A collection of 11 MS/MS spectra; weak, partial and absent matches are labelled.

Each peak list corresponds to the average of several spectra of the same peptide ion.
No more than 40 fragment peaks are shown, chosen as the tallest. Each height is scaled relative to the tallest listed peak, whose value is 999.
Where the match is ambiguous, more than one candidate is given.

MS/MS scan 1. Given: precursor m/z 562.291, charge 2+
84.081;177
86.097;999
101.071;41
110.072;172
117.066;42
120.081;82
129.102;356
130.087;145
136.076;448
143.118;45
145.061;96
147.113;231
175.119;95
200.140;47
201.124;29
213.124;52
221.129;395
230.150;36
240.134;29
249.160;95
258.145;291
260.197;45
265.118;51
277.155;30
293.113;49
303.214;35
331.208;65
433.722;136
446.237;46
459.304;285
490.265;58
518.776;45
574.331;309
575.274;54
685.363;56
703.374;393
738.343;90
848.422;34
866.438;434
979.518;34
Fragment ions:
147.113	y1
303.214	y2
459.304	y4
574.331	y5
703.374	y6
866.438	y7
433.722	y7^2
979.518	y8
490.265	y8^2
518.776	y9^2
145.061	b2
258.145	b3
129.102	y1-H2O
130.087	y1-NH3
685.363	y6-H2O
848.422	y7-H2O
240.134	b3-H2O
117.066	a2
230.150	a3
249.160	internal LY-CO
265.118	internal YE-CO
277.155	internal LY
293.113	internal YE
84.081	imm K-NH3
86.097	imm L/I
136.076	imm Y
Sequences that fit: {"SGLYEDGVRK": "99%"}
From protein: 4-hydroxy-3-methylbut-2-en-1-yl diphosphate synthase (flavodoxin) (ispG, P62620)
Stretches of unproven order: G7-V8

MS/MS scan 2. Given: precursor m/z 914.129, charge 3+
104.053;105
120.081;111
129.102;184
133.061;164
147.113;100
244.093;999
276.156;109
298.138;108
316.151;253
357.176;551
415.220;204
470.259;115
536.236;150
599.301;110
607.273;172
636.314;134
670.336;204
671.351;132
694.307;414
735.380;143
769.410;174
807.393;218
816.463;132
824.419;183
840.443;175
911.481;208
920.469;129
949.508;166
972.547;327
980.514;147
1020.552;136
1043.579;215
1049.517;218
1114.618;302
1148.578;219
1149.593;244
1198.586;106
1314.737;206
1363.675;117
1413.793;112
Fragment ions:
824.419	y7
980.514	y9
316.151	b3
415.220	b4
807.393	y7-NH3
298.138	b3-H2O
104.053	imm M
Sequences that fit: {"SEVVEGVIVEEGSVISM(+15.99)GVYIGQSTR": "60%"}

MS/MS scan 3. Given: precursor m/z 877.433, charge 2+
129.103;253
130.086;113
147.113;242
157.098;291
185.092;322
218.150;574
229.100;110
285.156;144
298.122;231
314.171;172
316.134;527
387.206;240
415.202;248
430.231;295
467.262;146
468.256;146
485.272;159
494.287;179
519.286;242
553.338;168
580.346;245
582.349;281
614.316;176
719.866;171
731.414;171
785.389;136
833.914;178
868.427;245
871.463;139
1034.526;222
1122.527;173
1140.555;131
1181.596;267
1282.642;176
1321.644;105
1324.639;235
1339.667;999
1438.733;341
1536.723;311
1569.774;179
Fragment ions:
147.113	y1
218.150	y2
430.231	y4
614.316	y6
871.463	y8
1034.526	y9
1181.596	y10
1282.642	y11
1339.667	y12
1438.733	y13
719.866	y13^2
1569.774	y14
785.389	y14^2
833.914	y15^2
185.092	b2
316.134	b3
415.202	b4
1140.555	b10
1324.639	b12
1536.723	b14
129.103	y1-H2O
130.086	y1-NH3
1321.644	y12-H2O
298.122	b3-H2O
157.098	a2
387.206	a4
868.427	precursor-H2O^2
229.100	internal PM
Sequences that fit: {"SPMVGTFYRTPSPDAK": "99%"}
From protein: Biotin carboxyl carrier protein of acetyl-CoA carboxylase (accB, P0ABD8)
Stretches of unproven order: R9-T10, P11-S12, P13-D14

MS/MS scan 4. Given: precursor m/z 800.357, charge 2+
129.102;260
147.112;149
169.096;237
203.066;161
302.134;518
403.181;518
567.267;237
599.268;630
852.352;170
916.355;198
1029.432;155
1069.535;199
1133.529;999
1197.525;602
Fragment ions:
147.112	y1
916.355	y7
1029.432	y8
1197.525	y10
599.268	y10^2
203.066	b2
302.134	b3
403.181	b4
129.102	y1-H2O
852.352	y7-CH4SO
1133.529	y10-CH4SO
567.267	y10-CH4SO^2
169.096	internal PA
Sequences that fit: {"SDVTPALSEM(+15.99)M(+15.99)QMK": "40%", "SDVTPALSEMM(+15.99)QM(+15.99)K": "25%", "SDVTPALSEM(+15.99)MQM(+15.99)K": "25%"}
From protein: Ancillary SecYEG translocon subunit (yfgM, P76576)

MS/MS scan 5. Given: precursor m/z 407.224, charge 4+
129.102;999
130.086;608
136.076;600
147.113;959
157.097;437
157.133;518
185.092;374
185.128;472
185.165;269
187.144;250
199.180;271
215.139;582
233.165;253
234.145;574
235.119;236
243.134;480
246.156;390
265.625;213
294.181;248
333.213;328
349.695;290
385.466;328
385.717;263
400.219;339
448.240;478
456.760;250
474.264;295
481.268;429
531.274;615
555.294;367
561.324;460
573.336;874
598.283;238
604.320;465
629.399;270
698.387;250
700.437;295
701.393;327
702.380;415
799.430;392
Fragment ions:
147.113	y1
234.145	y2
333.213	y3
448.240	y4
561.324	y5
698.387	y6
349.695	y6^2
799.430	y7
400.219	y7^2
456.760	y8^2
481.268	y13^3
385.466	y14^4
185.092	b2
265.625	b5^2
129.102	y1-H2O
130.086	y1-NH3
157.097	a2
385.717	y14^4 M+1
Sequences that fit: {"SPHAHALITHLDVSK": "99%"}
From protein: Probable hypoxanthine oxidase XdhD (xdhD, Q46814)
Stretches of unproven order: H3-H5, A6-L7

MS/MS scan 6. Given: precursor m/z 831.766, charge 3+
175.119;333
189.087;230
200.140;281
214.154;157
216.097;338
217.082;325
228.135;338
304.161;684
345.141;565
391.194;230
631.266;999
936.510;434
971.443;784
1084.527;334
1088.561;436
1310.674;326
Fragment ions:
175.119	y1
304.161	y2
631.266	y5
971.443	y8
217.082	b2
345.141	b3
1084.527	b9
189.087	a2
200.140	internal QV-CO
228.135	internal QV
Sequences that fit: {"SEQLEQQLQVLLLPKDPDDER": "90%"}
From protein: Peptide chain release factor RF1 (prfA, P0A7I0)
Stretches of unproven order: S1-E2, L4-Q9, V10-L13, P14-D16, P17-D19

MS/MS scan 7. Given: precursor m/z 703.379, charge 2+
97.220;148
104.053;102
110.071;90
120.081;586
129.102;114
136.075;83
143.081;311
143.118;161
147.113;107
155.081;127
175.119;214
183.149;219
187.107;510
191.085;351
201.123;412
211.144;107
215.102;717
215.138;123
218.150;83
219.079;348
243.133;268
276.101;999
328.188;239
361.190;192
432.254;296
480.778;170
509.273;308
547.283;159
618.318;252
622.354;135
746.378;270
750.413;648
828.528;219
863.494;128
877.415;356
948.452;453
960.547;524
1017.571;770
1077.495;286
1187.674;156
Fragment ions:
147.113	y1
218.150	y2
509.273	y4
622.354	y5
750.413	y7
863.494	y8
432.254	y8^2
960.547	y9
480.778	y9^2
1017.571	y10
1187.674	y12
219.079	b2
276.101	b3
129.102	y1-H2O
201.123	y2-NH3
191.085	a2
155.081	internal GP
183.149	internal PI-CO
211.144	internal PI
104.053	imm M
136.075	imm Y
Sequences that fit: {"SMGLGPIGAIYQAK": "99%"}
From protein: Pyruvate dehydrogenase E1 component (aceE, P0AFG8)
Stretches of unproven order: S1-M2, G8-A9, Y11-Q12

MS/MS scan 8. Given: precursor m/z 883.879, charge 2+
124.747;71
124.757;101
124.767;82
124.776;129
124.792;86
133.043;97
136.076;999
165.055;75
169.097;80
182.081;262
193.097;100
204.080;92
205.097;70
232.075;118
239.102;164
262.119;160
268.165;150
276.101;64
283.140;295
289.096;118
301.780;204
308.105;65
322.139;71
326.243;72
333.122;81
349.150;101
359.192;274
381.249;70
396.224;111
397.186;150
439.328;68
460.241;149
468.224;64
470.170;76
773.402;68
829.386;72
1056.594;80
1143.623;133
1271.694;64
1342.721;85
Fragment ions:
182.081	y1
239.102	y2
470.170	y4
322.139	b3
283.140	internal PGQ
289.096	internal C(+57.02)AG
333.122	internal SNM
396.224	internal PGQI
133.043	imm C(cam)
136.076	imm Y
Sequences that fit: {"SAYPGQITSNMFC(+57.02)AGY": "90%"}
Stretches of unproven order: S1-Y3, P4-F12, C13-A14

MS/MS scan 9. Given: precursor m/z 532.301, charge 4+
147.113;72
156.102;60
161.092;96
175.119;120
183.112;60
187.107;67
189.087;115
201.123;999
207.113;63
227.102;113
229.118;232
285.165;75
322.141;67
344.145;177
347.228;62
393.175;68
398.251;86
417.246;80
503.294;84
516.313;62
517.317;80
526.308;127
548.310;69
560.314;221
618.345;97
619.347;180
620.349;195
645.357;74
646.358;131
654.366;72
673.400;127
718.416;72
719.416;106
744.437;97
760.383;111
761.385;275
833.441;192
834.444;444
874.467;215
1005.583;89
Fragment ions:
147.113	y1
1005.583	y10
503.294	y10^2
285.165	b2
398.251	b3
526.308	b4
654.366	b5
201.123	y2-NH3
Sequences that fit: {"RQLQQPEIQPNAAHLALAK": "90%"}
From protein: NAD-dependent protein deacylase (cobB, P75960)
Stretches of unproven order: R1-Q2, P6-Q9, P10-A18

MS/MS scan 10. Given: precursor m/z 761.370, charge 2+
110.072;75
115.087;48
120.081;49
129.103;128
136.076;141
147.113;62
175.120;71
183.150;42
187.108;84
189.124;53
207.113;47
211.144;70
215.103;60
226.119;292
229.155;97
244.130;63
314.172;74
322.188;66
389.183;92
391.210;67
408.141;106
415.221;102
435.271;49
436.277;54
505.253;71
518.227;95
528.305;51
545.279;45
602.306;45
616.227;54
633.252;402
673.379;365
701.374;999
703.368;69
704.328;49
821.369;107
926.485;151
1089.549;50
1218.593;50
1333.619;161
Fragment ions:
189.124	y2
821.369	y7
391.210	b3
505.253	b4
602.306	b5
701.374	b6
926.485	b8
1089.549	b9
545.279	b9^2
1218.593	b10
1333.619	b11
207.113	a2
673.379	a6
187.108	internal DV-CO
215.103	internal DV
226.119	internal PQ
389.183	internal PQY
408.141	internal YED
518.227	internal PQYE
633.252	internal PQYED
120.081	imm F
136.076	imm Y
Sequences that fit: {"SFRNPVPQYEDVA": "99%"}
From protein: Low-affinity putrescine importer PlaP (plaP, P0AA47)
Stretches of unproven order: S1-R3, P7-Q8, V12-A13

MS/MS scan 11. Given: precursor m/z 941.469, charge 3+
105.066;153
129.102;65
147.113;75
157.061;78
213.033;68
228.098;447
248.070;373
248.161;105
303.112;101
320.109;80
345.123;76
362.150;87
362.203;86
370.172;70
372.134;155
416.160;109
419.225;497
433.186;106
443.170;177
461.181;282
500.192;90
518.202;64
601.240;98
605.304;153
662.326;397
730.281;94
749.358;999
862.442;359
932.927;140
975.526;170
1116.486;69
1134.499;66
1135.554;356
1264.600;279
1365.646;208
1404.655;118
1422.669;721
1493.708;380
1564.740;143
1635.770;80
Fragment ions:
147.113	y1
248.161	y2
362.203	y3
419.225	y4
605.304	y5
662.326	y6
749.358	y7
862.442	y8
975.526	y9
1135.554	y10
129.102	y1-H2O
1404.655	y13-NH3
248.070	internal SC(+57.02)
Sequences that fit: {"RVASISLPTSC(+57.02)ASAGTQC(+57.02)LISGWGNTK": "90%"}
Stretches of unproven order: R1-Q17

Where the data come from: The biological source of the sample is Escherichia coli. Fragmentation type: HCD.